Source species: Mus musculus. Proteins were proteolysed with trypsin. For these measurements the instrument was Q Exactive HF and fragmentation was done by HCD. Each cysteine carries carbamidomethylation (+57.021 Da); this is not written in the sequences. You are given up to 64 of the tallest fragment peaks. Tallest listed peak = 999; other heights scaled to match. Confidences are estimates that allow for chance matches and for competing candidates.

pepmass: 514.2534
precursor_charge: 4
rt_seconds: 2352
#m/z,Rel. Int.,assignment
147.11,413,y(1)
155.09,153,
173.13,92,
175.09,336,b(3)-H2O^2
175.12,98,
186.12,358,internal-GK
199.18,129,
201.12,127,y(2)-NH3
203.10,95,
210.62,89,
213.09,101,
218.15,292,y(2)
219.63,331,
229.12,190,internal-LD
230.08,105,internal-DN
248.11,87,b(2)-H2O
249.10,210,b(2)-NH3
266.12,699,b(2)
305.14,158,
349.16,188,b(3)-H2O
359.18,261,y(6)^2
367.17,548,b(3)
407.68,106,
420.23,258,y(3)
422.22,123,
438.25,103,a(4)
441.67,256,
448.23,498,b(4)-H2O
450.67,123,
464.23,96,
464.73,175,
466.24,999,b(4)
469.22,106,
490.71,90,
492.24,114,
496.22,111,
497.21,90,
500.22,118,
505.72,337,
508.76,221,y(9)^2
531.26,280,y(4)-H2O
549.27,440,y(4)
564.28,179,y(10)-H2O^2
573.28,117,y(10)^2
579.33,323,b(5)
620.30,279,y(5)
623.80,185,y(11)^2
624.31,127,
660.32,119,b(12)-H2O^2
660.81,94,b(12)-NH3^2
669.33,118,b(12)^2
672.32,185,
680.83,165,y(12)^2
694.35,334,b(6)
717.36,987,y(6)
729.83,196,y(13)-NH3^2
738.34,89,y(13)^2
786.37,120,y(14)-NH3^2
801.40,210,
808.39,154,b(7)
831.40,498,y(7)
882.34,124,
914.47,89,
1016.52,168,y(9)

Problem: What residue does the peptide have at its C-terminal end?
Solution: Lysine (K)

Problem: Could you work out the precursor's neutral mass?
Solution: Computed: 2052.984 Da. Method: (m/z − 1.00728) × 4.

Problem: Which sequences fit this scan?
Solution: HQTVLDNTEGKNPAEW(+15.99)AK
How sure: high